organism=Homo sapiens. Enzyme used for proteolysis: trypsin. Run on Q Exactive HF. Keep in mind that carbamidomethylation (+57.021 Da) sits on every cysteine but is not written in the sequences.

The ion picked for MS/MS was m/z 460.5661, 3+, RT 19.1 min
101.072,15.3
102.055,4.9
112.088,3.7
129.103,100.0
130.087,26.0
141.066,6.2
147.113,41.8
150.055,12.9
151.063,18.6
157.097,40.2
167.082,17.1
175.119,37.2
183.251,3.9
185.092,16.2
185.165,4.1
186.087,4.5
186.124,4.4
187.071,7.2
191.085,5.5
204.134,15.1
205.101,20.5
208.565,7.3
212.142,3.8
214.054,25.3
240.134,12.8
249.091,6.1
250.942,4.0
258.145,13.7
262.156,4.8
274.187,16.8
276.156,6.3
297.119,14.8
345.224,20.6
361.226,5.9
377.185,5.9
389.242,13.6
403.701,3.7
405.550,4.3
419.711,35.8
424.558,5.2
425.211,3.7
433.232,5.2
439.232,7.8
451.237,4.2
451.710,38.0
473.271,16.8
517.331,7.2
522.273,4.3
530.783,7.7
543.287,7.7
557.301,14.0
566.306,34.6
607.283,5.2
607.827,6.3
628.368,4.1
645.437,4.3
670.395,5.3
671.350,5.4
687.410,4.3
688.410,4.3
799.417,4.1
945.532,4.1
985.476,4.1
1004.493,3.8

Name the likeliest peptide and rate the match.
TM[+15.9949]ADGNEKKLEK
Reliability: 99%

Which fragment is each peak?
129.10: y1-18 | 147.11: y1 | 566.31: y10^2 | 130.09: y1-17 | 473.27: y8^2 | 185.09: b2-64 | 557.30: y10-18^2 | 258.15: y2-18 | 389.24: y3 | 439.23: precursor-64^3 | 530.78: y9^2 | 517.33: y4 | 276.16: y2 | 249.09: b2 | 102.06: Imm-E | 522.27: y9-17^2 | 645.44: y5 | 945.53: y8

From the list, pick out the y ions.
y1, y2, y3, y4, y5, y8, y9 and y10.

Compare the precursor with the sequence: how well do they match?
The error is +0.2 ppm, given a calculated m/z of 460.5660.

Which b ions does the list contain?
b2.

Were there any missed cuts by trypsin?
2, located after K8 and K9.